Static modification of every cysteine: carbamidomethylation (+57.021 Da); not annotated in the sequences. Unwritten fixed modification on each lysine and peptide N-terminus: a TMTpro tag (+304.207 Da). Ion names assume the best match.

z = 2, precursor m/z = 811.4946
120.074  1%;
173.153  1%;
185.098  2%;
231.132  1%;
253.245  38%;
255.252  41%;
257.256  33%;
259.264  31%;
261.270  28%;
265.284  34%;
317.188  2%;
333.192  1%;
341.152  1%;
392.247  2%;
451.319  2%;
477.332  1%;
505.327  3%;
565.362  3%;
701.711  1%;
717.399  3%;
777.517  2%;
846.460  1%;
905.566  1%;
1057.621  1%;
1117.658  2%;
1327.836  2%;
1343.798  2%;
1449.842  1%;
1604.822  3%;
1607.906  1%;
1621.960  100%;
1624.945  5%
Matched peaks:
| m/z | ion |
|---|---|
| 451.319 | y1 +K |
| 565.362 | y2 +N |
| 777.517 | y4 +LV |
| 905.566 | y5 +Q |
| 1117.658 | y7 +PD |
| 392.247 | b1 +S |
| 505.327 | b2 +L |
| 717.399 | b4 +PD |
| 1057.621 | b7 +QLV |
| 477.332 | a2 |
Leading candidate: SLPDQLVNK (fairly high, 85%)
Formula: C60[13C]14H126N14[15N]4O21 | Share of listed intensity explained: 6% | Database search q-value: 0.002 | Precursor neutral mass: 1620.975 Da | Peptide ends: one end was not made by the enzyme | Order taken from the database: P3-D4, L6-V7

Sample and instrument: Sample species: Cricetulus griseus. The sample: run type: fraction series; strain: CHO-K1 GS; material: cells; extract: tryptic peptides, high pH reversed-phase fraction; fraction: fraction 3. Proteins were digested with trypsin. Instrument | timsTOF Pro.